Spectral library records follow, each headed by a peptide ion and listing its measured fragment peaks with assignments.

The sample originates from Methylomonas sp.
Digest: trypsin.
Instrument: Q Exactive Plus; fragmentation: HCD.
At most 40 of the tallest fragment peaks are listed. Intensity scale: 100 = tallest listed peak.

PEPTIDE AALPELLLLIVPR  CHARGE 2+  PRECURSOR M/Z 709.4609
(115.087,7) a2+
(120.081,19)
(136.076,9)
(143.081,12) b2+
(143.118,100)
(175.119,25) y1+
(199.108,25)
(211.145,7)
(227.103,45)
(245.165,8)
(255.143,9) y2-NH3+
(256.167,8) b3+
(272.172,21) y2+
(290.186,67)
(318.181,45)
(340.187,48) int(LPE)
(371.240,22) y3+
(389.218,58)
(425.278,9)
(453.272,20) int(LPEL)
(484.325,25) y4+
(502.304,14)
(531.302,8)
(538.357,7)
(566.356,13) int(PELLL)
(597.409,43) y5+
(602.342,20)
(679.435,10) int(PELLLL)
(680.421,12)
(680.752,9)
(731.383,16)
(802.422,37)
(823.577,36) y7+
(915.506,39)
(936.660,34) y8+
(1028.591,17)
(1065.701,16) y9+
(1099.626,42)
(1162.757,68) y10+
(1246.694,11)
Match confidence: firm, 99%

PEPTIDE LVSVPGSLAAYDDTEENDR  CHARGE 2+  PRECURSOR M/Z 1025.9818
(155.081,10) int(PG)
(159.113,14) int(VS-CO)
(175.119,21) y1+
(185.165,46) a2+
(187.108,7) int(VS)
(213.160,64) b2+
(224.103,10) int(PGS-H2O)
(242.113,24) int(PGS)
(282.181,100) b3-H2O+
(300.192,52) b3+
(309.192,5)
(327.203,13)
(337.187,12)
(353.255,12)
(355.197,13) int(PGSL)
(371.265,7)
(381.250,17) b4-H2O+
(398.240,9)
(404.189,9) y3+
(408.224,7)
(426.233,14) int(PGSLA)
(469.277,4)
(479.261,5)
(497.271,8) int(PGSLAA)
(533.231,10) y4+
(662.271,5) y5+
(763.321,38) y6+
(817.850,5) y15-H2O++
(826.855,25) y15++
(878.348,32) y7+
(993.375,23) y8+
(1156.439,34) y9+
(1227.476,40) y10+
(1298.513,39) y11+
(1411.598,10) y12+
(1478.589,5)
(1498.629,6) y13+
(1555.654,11) y14+
(1634.697,6) y15-H2O+
(1652.705,91) y15+
Match confidence: firm, 99%